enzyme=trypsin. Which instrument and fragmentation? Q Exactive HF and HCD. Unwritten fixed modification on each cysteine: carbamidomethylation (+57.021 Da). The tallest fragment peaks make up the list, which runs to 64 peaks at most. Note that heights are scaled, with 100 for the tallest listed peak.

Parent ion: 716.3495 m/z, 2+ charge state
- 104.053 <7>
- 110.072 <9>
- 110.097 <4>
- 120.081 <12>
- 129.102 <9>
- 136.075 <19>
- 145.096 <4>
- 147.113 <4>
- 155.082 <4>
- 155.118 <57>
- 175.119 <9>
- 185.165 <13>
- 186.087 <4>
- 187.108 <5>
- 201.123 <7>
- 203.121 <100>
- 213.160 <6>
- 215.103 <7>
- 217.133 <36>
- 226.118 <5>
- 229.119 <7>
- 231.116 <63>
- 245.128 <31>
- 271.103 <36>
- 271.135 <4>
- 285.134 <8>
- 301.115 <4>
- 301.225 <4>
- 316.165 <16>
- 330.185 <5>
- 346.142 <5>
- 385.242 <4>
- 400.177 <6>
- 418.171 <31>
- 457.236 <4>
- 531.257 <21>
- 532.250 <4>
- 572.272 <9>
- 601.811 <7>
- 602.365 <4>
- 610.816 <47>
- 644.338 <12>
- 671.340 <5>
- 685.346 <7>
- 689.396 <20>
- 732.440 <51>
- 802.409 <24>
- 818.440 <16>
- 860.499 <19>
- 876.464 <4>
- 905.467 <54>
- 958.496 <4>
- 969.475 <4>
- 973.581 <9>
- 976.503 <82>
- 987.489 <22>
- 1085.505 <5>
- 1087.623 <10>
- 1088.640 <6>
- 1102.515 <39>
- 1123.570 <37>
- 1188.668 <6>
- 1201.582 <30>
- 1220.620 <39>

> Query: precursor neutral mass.
1430.684 Da, i.e. (m/z − 1.00728) × 2.

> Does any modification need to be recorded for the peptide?
No modifications to list.

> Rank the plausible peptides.
VMVDGQSALIFHD (prob. 0.99)

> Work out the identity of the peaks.
271.103 = y2, 418.171 = y3, 531.257 = y4, 644.338 = y5, 802.409 = y7, 987.489 = y9, 1102.515 = y10, 1201.582 = y11, 231.116 = b2, 330.185 = b3, 969.475 = y9-H2O, 203.121 = a2, 301.115 = int(DGQ), 346.142 = int(MVD), 385.242 = int(SALI), 104.053 = imm(M), 110.072 = imm(H), 120.081 = imm(F)
Probably mixed in: VLPFASESSQLVR, charge 2, m/z 716.89; its peaks: 175.119 = y1, 213.160 = b2, 602.365 = y5, 689.396 = y6, 818.440 = y7, 905.467 = y8, 976.503 = y9, 1123.570 = y10, 1220.620 = y11